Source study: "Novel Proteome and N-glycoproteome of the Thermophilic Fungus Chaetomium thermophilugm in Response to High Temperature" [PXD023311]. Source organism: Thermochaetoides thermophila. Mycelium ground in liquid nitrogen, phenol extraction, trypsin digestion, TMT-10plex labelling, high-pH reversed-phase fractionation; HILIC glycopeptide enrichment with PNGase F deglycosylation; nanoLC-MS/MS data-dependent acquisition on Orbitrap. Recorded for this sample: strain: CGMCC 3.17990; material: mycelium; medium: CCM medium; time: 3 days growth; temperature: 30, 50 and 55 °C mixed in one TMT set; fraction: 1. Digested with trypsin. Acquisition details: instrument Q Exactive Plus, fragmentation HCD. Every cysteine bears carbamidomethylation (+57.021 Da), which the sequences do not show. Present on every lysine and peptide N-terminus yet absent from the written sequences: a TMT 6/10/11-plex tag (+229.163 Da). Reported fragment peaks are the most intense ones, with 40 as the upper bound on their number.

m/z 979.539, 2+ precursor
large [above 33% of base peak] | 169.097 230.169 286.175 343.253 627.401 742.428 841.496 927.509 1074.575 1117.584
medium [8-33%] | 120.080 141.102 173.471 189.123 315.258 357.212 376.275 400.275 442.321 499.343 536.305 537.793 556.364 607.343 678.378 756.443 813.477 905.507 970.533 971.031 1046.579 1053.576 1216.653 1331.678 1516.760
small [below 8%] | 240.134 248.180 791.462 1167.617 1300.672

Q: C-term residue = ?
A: Lysine, K.

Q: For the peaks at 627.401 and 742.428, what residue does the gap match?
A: The residue matching the gap of 115.027 is aspartate (D), residue mass 115.027.

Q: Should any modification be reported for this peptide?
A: No modification to report.

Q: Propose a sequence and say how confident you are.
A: IVNADVPDNLAACK
Match confidence: secure

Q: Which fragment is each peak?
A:
tag ion: 230.169
a1: 315.258
b1: 343.253
y1: 376.275
b2: 442.321
y2: 536.305
b3: 556.364
y3: 607.343
b4: 627.401
y4: 678.378
b5: 742.428
y5: 791.462
b6: 841.496
y6: 905.507
prec-H2O++: 970.533
prec-NH3++: 971.031
b8: 1053.576
y8: 1117.584
b9: 1167.617
y9: 1216.653
y10: 1331.678
y12: 1516.760